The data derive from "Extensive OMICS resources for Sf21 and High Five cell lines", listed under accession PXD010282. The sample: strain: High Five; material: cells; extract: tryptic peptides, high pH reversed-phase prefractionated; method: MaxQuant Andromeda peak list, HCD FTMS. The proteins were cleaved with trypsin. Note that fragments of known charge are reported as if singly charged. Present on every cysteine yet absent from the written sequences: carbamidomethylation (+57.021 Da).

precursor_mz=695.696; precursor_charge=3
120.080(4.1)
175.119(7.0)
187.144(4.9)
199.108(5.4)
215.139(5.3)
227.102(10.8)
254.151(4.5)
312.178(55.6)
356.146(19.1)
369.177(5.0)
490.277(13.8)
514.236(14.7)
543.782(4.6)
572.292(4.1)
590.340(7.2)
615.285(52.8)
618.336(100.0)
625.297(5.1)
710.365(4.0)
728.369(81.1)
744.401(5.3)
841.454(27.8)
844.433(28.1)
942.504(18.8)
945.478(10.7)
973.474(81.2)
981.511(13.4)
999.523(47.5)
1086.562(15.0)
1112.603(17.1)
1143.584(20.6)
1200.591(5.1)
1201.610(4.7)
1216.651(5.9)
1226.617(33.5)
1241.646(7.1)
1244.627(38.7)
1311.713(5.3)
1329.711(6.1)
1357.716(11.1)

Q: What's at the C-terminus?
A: The residue is arginine (R).

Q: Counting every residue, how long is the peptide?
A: The peptide is 18 residues long.

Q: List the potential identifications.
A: RYGIQPEELGTILTSDHR
Certainty: secure, 99%
Runners-up: n/a

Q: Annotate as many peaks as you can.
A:
618.336: b5
973.474: b8
728.369: y6
312.178: y2
615.285: y5
999.523: y9
1244.627: b11
1226.617: b11-H2O
844.433: b7
841.454: y7
1143.584: b10
356.146: internal PEE
942.504: y8
1112.603: y10
1086.562: b9
514.236: y4
490.277: b4
981.511: y9-H2O
1357.716: b12
227.102: internal PE
945.478: a8
590.340: a5
1241.646: y11
175.119: y1
1329.711: a12
199.108: internal PE-CO
215.139: internal TI
187.144: internal TI-CO
543.782: b9^2
572.292: b10^2
710.365: y6-H2O

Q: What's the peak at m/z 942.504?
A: m/z 942.504 corresponds to y8, i.e. the last 8 residues (TILTSDHR), charge 1+.